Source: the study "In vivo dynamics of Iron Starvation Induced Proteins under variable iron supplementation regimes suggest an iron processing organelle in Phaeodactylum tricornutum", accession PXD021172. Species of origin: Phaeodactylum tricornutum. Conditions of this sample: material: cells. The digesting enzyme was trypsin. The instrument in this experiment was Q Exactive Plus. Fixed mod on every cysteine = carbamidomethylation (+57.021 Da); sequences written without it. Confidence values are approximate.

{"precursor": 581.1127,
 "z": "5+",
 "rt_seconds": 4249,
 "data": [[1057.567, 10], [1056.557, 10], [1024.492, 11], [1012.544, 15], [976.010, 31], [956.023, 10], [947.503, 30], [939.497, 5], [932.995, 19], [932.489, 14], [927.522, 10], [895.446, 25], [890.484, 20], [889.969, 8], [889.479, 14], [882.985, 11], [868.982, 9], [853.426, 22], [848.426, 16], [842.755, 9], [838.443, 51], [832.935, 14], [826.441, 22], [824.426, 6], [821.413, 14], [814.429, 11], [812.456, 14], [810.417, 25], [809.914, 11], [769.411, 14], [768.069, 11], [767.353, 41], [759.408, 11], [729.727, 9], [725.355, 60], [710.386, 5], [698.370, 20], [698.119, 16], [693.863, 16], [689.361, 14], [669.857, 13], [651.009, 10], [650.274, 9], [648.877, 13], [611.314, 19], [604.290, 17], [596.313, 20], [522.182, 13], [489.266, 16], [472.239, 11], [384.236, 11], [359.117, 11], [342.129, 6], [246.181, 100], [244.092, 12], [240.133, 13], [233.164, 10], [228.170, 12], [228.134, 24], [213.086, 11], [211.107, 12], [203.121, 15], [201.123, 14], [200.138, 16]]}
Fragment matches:
- y2, 246.181
- y4, 489.266
- y5, 604.290
- y6, 767.353
- y7, 895.446
- y8, 1024.492
- y15(2+), 932.489
- y16(2+), 976.010
- y16(3+), 651.009
- b2, 228.134
- b7, 838.443
- b15(2+), 882.985
- y2-H2O, 228.170
- y4-NH3, 472.239
- b2-NH3, 211.107
- b7-NH3, 821.413
- a2, 200.138
- internal PDE, 342.129
- internal DQD, 359.117
- internal NIR, 384.236
- internal YDQD, 522.182
- y15(2+) 13C, 932.995
Possible identities:
1. INIRPDEISSIIREQIEKYDQDVK: 0.90
Elemental formula: C126H209N35O43 | Monoisotopic mass: 2900.5244 Da | Mass error: +1.0 ppm | Explained intensity: 43% | Bond coverage: 11 of 23 | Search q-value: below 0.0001 | From protein: ATP synthase subunit alpha, chloroplastic (atpA, A0T0F1) | Observed mass: 2900.527 Da | Residues whose order the peaks leave open: I1-N2, I3-E7, S10-Q15, Q21-D22, V23-K24